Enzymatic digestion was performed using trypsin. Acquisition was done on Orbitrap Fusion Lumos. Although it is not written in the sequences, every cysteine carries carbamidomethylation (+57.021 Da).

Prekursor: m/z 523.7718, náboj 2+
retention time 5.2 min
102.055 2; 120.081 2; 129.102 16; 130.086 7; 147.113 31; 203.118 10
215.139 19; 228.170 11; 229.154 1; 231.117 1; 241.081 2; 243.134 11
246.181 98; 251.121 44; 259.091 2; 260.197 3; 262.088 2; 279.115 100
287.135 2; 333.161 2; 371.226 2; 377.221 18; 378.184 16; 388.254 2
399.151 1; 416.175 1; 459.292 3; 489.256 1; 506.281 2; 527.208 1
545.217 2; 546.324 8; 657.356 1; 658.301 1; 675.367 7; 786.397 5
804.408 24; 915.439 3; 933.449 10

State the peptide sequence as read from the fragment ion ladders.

The neutral mass of the precursor (m/z 523.7718, 2+) is 1045.529 Da.

In the y series, reading runs from the C-terminus and begins at water plus a proton (19.018):
y1 147.113: +128.095 = K
y2 260.197: +113.084 = L/I
y3 388.254: +128.057 = Q
y4 459.292: +71.038 = A
y5 546.324: +87.032 = S
y6 675.367: +129.043 = E
y7 804.408: +129.041 = E
y8 933.449: +129.041 = E
MH+ minus the last y ion: 113.09 = L/I

The peptide assignment is LEEESAQLK, for which the calculated mass is 1045.529 Da. Telling L from I takes more than these masses.

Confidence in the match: secure
Annotated peaks:
mz,ion
102.055,immonium E
129.102,y1-H2O
130.086,y1-NH3
147.113,y1
215.139,a2
243.134,b2
260.197,y2
287.135,int SAQ
371.226,y3-NH3
388.254,y3
416.175,int ESAQ
459.292,y4
546.324,y5
657.356,y6-H2O
675.367,y6
786.397,y7-H2O
804.408,y7
915.439,y8-H2O
933.449,y8